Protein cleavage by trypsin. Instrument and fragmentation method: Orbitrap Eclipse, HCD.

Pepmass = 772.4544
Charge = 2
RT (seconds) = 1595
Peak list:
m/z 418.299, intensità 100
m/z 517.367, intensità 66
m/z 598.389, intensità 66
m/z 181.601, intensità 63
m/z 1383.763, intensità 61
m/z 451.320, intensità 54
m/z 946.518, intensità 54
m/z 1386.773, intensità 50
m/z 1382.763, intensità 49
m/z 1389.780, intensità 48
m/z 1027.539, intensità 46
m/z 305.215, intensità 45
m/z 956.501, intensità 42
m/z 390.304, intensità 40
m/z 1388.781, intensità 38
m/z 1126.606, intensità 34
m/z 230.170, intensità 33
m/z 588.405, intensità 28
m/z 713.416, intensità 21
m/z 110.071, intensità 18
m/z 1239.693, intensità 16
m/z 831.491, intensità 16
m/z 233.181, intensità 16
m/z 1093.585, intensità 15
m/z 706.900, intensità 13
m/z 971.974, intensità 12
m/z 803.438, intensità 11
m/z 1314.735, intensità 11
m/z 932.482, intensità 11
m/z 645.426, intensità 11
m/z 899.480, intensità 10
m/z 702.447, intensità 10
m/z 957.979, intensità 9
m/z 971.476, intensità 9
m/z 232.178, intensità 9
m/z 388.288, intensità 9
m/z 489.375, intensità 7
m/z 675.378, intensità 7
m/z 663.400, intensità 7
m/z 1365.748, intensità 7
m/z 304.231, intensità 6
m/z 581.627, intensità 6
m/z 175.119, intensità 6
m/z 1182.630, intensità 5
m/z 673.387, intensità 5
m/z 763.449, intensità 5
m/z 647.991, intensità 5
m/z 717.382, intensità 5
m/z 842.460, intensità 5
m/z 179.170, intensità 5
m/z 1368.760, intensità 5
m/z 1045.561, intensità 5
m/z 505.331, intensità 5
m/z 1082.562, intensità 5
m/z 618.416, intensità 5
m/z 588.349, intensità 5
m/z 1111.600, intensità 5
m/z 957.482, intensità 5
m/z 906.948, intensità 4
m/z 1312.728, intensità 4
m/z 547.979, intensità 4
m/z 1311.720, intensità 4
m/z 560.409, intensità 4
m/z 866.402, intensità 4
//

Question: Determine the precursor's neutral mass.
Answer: 1542.894 Da. Working: subtract the proton mass 1.00728 from the m/z, then multiply by 2.

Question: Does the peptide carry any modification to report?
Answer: Yes. Modification(s): a TMTpro tag on the N-terminus and a TMTpro tag on K9.

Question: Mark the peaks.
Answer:
| m/z | ion |
|---|---|
| 451.320 | y1 |
| 598.389 | y2 |
| 713.416 | y3 |
| 842.460 | y4 |
| 899.480 | y5 |
| 956.501 | y6 |
| 1027.539 | y7 |
| 1126.606 | y8 |
| 418.299 | b1 |
| 517.367 | b2 |
| 588.405 | b3 |
| 645.426 | b4 |
| 702.447 | b5 |
| 831.491 | b6 |
| 946.518 | b7 |
| 1093.585 | b8 |
| 390.304 | a1 |
| 489.375 | a2 |
| 560.409 | a3 |
| 763.449 | prec-H2O^2 |
| 305.215 | intact tag |

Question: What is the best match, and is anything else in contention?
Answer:
#1 (+304.21)-LVAGGEDFK(+304.21) (confidence 99%)